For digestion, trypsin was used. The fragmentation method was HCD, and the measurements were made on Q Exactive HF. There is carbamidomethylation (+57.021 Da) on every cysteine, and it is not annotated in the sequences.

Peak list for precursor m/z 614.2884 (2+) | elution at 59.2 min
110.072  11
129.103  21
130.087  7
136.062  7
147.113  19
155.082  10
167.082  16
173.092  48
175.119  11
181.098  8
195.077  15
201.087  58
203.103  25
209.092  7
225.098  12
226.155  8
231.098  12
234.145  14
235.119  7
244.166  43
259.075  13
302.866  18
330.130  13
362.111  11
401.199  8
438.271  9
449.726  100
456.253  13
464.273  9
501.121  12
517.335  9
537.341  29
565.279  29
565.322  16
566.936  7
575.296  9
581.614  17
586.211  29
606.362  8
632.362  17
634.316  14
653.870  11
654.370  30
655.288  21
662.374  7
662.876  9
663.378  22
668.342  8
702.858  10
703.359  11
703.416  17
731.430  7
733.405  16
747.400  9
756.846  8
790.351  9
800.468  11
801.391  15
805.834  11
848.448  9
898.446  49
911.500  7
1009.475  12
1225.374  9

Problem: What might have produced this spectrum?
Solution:
* AEEPPS(ph)PPVPK - secure

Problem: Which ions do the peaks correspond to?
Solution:
ion	m/z
y1-H2O	129.103
y1-NH3	130.087
y1	147.113
a2	173.092
b2	201.087
y2-H2O	226.155
y2	244.166
b3	330.130
int. PPS(ph)	362.111
y7^2	401.199
y8^2	449.726
y5	537.341
y6-H3PO4	606.362
int. PPS(ph)PPV	655.288
y7-H3PO4	703.416
y8-H3PO4	800.468
y7	801.391
y8	898.446
y9-H2O	1009.475

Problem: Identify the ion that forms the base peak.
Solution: The signal at m/z 449.726 is annotated y8^2: the last 8 residues (PPSPPVPK), charge 2+.